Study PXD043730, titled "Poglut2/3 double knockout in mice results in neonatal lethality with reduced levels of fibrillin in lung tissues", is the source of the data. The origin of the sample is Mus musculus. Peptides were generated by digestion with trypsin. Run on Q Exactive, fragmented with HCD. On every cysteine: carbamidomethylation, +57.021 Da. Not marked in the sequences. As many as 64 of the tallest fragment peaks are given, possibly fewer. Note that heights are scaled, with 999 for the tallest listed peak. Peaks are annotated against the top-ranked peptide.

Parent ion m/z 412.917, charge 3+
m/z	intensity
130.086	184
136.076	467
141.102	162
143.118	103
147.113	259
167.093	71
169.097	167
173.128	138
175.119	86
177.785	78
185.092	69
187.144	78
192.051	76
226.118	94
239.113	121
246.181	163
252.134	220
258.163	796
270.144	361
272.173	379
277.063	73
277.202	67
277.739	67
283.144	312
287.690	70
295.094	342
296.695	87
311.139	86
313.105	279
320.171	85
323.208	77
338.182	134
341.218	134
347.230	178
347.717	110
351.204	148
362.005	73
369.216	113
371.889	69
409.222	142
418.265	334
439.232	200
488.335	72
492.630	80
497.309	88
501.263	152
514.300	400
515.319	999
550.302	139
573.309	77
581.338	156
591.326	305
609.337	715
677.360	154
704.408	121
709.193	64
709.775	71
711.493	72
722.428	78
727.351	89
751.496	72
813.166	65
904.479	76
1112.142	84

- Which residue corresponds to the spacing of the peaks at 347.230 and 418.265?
  The gap amounts to 71.035; the matching residue is alanine (A) at residue mass 71.037.

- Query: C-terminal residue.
  Lysine (K).

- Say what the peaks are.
  y(5) = 515.319 | y(5)^2 = 258.163 | b(6) = 609.337 | PAT internal = 270.144 | y(4) = 418.265 | b(6)-H2O = 591.326 | y(1) = 147.113 | PAT-H2O internal = 252.134 | b(4) = 439.232 | y(1)-NH3 = 130.086 | y(3) = 347.230 | PA internal = 169.097 | y(2) = 246.181 | PA-CO internal = 141.102 | a(6) = 581.338 | HTLG internal = 409.222 | a(2) = 173.128 | b(3) = 338.182 | HT internal = 239.113 | b(7)-H2O = 704.408 | PATV internal = 369.216 | y(5)-H2O = 497.309 | b(3)-H2O = 320.171 | b(7) = 722.428

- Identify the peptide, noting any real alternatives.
  SIHTLGLPATVK
Probability correct: 99%

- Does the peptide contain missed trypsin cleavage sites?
  Zero missed sites.

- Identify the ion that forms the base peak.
  The annotation at m/z 515.319 is y(5), which stands for the last 5 residues (PATVK), charge 1+.